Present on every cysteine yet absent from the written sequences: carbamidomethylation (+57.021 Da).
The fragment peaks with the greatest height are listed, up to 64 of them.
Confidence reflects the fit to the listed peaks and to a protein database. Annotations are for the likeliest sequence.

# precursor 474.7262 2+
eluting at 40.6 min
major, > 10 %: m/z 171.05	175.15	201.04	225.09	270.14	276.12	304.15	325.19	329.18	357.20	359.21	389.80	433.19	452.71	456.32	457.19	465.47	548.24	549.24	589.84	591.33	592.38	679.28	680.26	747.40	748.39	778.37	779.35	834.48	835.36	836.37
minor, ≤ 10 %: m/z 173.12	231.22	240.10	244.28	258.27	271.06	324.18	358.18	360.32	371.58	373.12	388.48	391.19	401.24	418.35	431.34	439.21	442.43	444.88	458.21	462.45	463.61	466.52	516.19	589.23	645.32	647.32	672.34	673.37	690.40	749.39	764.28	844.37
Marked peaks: y1 at 175.15, y2 at 304.15, y3 at 433.19, y4 at 548.24, y5 at 679.28, y6 at 778.37, y6^2 at 389.80, y7 at 835.36, y7^2 at 418.35, b2 at 171.05, b3 at 270.14, b4 at 401.24, b5 at 516.19, b6 at 645.32, precursor-H2O^2 at 465.47, y4+i at 549.24, y5+i at 680.26, y6+i at 779.35, y7+i at 836.37
Top hit: IGVMDEER [0.99]
Chemical formula: C38H65N11O15S
Mass error: -0.4 ppm
Explained intensity: 51%
Protein's organism: Thermaerobacillus caldiproteolyticus
Measured neutral mass: 947.438 Da
Residues whose order the peaks leave open: none

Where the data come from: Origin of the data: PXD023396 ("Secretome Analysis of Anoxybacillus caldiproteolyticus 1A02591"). Biological source: Thermaerobacillus caldiproteolyticus. Secreted proteases of a thermophilic deep-sea hydrothermal vent bacterium were surveyed to understand its role in organic nitrogen degradation. The strain was grown in casein medium and the culture supernatant proteome was analysed in a single run. Experimental condition: strain: 1A02591; material: culture supernatant (secretome); medium: casein medium (0.3% casein, 0.2% yeast extract, artificial seawater, pH 7.5); time: 12 h growth at 55°C; extract: TCA/acetone precipitated proteins, trypsin digest; genome: JAEILW000000000. Digest: trypsin. Instrument = LTQ Orbitrap Elite; fragmentation = CID. Low-resolution MS/MS; allow 0.5 m/z on fragment masses.